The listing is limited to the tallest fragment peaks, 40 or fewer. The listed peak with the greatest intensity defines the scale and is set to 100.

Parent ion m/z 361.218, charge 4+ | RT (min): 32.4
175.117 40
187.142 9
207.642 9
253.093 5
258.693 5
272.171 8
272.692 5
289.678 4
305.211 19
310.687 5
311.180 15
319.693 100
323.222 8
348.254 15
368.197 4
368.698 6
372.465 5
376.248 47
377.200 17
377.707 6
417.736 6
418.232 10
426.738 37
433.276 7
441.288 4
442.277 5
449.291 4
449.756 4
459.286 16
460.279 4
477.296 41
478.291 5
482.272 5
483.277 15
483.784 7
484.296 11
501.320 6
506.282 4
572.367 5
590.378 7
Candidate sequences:
#1 [TMTpro]-ATLVDHGIRR: 98%
Chemical formula: C56[13C]7H109N19[15N]2O17 | Theoretical neutral mass: 1440.8486 Da | Explained intensity: 73% | Cleavages seen: 6 of 9 | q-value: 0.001 | Protein match: Acetyl-CoA carboxylase 1 (ACACA, Q13085) | Protein's organism: Homo sapiens | Measured neutral mass: 1440.843 Da
Explained peaks: 175.117 [y1] | 501.320 [y4] | 319.693 [y5^2] | 426.738 [y7^2] | 483.277 [y8^2] | 376.248 [b1] | 477.296 [b2] | 590.378 [b3] | 484.296 [y4-NH3] | 311.180 [y5-NH3^2] | 368.197 [y6-H2O^2] | 417.736 [y7-H2O^2] | 459.286 [b2-H2O] | 572.367 [b3-H2O] | 348.254 [a1] | 253.093 [int. DH] | 305.211 [whole tag]

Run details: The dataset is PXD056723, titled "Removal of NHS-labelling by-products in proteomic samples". Species in the dataset: Homo sapiens and Bos taurus. Sample details: strain: Expi293; material: cell line tryptic peptides; treatment: Tris quench. Proteins were subjected to digestion with trypsin. Peptides were fragmented with HCD and the spectra were recorded on Orbitrap Ascend.